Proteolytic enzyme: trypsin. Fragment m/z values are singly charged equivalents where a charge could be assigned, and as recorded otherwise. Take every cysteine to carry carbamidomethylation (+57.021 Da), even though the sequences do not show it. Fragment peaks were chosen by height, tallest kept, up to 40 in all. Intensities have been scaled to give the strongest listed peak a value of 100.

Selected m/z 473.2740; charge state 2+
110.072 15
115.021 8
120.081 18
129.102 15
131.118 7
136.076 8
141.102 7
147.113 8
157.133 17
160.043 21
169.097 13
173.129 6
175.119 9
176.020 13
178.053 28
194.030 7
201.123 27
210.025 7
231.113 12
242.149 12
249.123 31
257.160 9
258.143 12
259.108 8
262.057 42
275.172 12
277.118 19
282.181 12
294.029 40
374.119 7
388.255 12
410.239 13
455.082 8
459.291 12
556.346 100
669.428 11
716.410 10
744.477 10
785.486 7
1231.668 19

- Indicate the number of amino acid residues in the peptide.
  Number of residues: 8.

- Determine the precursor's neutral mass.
  Evaluating 2 × (m/z − 1.00728) gives 944.533 Da.

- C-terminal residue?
  Lysine (K).

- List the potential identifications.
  {"EFIPAIQK": 0.99}

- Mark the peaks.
  147.113 y(1), 275.172 y(2), 388.255 y(3), 459.291 y(4), 556.346 y(5), 669.428 y(6), 277.118 b(2), 129.102 y(1)-H2O, 257.160 y(2)-H2O, 258.143 y(2)-NH3, 259.108 b(2)-H2O, 249.123 a(2), 282.181 IPA internal, 410.239 PAIQ internal, 120.081 F immonium

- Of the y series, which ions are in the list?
  y1, y2, y3, y4, y5 and y6.

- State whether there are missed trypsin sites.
  It has none.

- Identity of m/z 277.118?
  m/z 277.118 corresponds to b(2), i.e. the first 2 residues (EF), charge 1+.

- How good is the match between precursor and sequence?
  Using the theoretical m/z of 473.2738, one obtains an error of +0.3 ppm.